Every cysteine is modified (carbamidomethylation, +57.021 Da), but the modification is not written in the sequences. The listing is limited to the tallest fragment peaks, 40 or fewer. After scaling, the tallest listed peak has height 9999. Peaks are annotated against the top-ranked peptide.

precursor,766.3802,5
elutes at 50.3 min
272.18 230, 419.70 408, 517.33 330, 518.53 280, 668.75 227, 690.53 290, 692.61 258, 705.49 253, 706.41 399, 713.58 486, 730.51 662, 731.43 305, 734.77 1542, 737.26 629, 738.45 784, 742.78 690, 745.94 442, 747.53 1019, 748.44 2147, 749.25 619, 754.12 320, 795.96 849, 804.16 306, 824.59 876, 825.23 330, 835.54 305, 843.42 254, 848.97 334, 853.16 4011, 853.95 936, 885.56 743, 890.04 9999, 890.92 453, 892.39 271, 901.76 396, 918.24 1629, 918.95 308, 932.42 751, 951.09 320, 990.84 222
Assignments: 272.18 (b(3)); 737.26 (y(6)); 747.53 (y(14)(2+)); 748.44 (y(21)-18(3+) or y(21)-17(3+)); 853.16 (b(24)-18(3+))
Call: TGLFNDETVFAKDEVTCVGHIIGAVVTDTPEHAQR isolated at M+1
Chance of being right: 0.85
Could also be: anything else [0.15]
PTMs: only the fixed ones | Molecular formula: C166H260N46O56S | Theoretical neutral mass: 3825.8632 Da | Share of listed intensity explained: 23% | Protein's organism: Equus caballus | Neutral mass: 3826.865 Da (M+1 peak)

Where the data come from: Taxon: Equus caballus. For digestion, trypsin was used. Run on Orbitrap Fusion. Low-resolution MS/MS; allow 0.5 m/z on fragment masses.